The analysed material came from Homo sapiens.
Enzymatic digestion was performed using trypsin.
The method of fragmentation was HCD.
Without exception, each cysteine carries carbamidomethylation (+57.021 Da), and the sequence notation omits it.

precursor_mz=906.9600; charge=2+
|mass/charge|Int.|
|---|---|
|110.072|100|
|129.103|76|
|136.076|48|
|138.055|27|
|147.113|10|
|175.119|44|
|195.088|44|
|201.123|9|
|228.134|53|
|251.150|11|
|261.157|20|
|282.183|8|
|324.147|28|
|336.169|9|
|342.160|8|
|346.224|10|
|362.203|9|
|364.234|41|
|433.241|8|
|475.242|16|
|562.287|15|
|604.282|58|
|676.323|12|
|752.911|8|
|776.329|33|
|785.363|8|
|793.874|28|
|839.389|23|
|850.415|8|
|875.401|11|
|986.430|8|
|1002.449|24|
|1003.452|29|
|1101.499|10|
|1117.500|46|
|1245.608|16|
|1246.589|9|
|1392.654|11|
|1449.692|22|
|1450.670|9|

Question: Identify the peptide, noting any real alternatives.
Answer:
1. ILHGFKNQVGDENWR: 0.99

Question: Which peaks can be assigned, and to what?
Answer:
110.072	imm H
175.119	y1
195.088	int. HG
228.134	int. QV
251.150	int. LH
346.224	b3-H2O
364.234	b3
475.242	y3
604.282	y4
776.329	y6
785.363	y13-NH3²⁺
793.874	y13²⁺
850.415	y14²⁺
875.401	y7
986.430	y8-NH3
1003.452	y8
1117.500	y9
1245.608	y10
1392.654	y11
1449.692	y12